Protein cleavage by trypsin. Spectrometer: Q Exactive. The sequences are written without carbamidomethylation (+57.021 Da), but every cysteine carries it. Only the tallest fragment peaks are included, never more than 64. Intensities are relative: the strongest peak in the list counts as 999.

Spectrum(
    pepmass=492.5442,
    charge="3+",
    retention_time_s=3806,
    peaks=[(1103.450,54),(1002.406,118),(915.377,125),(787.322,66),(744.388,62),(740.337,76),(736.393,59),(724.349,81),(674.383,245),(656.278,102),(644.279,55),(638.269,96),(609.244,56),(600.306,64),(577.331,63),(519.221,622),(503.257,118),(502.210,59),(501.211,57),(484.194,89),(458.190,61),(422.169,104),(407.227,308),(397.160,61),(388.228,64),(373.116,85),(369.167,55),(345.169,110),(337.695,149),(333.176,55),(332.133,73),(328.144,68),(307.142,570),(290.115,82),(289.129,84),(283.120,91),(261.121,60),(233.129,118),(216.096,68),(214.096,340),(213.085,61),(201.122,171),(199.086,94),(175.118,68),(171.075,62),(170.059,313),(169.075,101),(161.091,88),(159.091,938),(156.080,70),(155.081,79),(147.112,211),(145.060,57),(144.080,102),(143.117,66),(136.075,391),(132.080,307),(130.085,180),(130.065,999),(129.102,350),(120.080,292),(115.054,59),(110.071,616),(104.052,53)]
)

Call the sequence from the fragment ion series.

The precursor m/z of 492.5442 at charge 3+ translates to a neutral mass of 1474.611 Da.

Take water plus a proton (19.018) as the start and read the y series from the C-terminus:
y1 147.112: +128.094 = K
y2 307.142: +160.030 = C(+57.02)
y3 422.169: +115.027 = D
y4 519.221: +97.052 = P
y5 656.278: +137.057 = H
y6 787.322: +131.044 = M
y ion 915.377: +128.055 = a gap that could be Q, or A + G
y ion 1002.406: +87.029 = S
y ion 1103.450: +101.044 = T
Subtracting the last y ion from MH+: 372.17 = tentatively W + W

Reading, N- to C-terminus: <372.17>TS<128.055>MHPDCK (unresolved stretches are given as masses).

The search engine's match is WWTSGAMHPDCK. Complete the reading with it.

372.17: WW, 372.159 by calculation
128.055: GA, 128.059 by calculation
The peptide's calculated mass is 1474.612 Da.

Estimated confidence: 99%
Assignments:
ion	m/z
y1	147.112
y2	307.142
y3	422.169
y4	519.221
y5	656.278
y6	787.322
y8	915.377
y8^2+	458.190
y9	1002.406
y10	1103.450
y1-H2O	129.102
y1-NH3	130.085
y2-H2O	289.129
y2-NH3	290.115
y4-H2O	501.211
y5-H2O	638.269
a2	345.169
internal-SGA	216.096
internal-PDC	373.116
internal-GAMH	397.160
Imm-M	104.052
Imm-H	110.071
Imm-W	159.091